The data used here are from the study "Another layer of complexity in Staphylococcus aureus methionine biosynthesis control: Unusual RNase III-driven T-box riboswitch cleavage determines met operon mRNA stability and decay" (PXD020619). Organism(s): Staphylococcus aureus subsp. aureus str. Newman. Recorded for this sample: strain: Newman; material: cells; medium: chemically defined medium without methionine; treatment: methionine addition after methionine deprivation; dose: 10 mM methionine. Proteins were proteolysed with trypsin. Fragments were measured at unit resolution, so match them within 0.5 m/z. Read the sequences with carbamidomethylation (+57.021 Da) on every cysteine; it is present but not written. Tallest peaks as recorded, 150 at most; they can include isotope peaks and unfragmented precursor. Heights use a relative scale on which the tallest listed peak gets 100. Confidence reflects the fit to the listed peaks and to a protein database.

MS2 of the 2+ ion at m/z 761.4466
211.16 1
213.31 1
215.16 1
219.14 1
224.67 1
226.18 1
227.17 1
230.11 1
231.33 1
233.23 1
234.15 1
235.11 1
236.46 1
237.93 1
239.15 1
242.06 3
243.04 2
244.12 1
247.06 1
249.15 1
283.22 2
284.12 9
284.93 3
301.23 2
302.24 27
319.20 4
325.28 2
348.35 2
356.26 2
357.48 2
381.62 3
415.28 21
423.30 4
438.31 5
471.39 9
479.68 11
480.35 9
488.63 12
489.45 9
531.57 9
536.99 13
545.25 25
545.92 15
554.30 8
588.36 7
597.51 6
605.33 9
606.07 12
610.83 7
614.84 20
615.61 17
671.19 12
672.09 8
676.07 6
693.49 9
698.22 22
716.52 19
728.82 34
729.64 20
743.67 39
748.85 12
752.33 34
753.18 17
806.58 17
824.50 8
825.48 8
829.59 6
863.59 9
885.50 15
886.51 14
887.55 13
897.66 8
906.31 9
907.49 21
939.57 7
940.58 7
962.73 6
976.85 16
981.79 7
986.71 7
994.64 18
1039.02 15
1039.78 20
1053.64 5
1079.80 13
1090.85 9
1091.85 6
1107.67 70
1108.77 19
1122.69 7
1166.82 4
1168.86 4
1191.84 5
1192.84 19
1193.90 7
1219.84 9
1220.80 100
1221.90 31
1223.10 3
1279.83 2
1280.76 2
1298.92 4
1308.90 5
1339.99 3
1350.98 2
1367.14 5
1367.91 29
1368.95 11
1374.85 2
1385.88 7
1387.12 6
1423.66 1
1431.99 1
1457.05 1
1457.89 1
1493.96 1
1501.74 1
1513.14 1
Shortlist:
- GR[+10.0083]LNNQITSIIFK[+8.0142] | 0.99
Modifications: a heavy SILAC label on R2 and a heavy SILAC label on K13
Chemical formula: C55[13C]12H114N14[15N]6O19
Matched intensity: 41%
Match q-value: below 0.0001
Taxon: Staphylococcus aureus
Neutral mass: 1520.879 Da
Residues the ladder does not order: G1-R2, L3-Q6
Marked peaks: y2 = 302.24, y3 = 415.28, y6 = 716.52, y7 = 829.59, y11 = 1298.92, b6 = 693.49, b7 = 806.58, b8 = 907.49, b9 = 994.64, b10 = 1107.67, b11 = 1220.80, b12 = 1367.91, y5-H2O = 597.51, y8-H2O = 939.57, y8-NH3 = 940.58, y9-H2O = 1053.64, y11-H2O = 1280.76, b3-H2O = 319.20, a4 = 423.30, p-H2O^2 = 752.33, b10 13C = 1108.77, b11 13C = 1221.90, b12 13C = 1368.95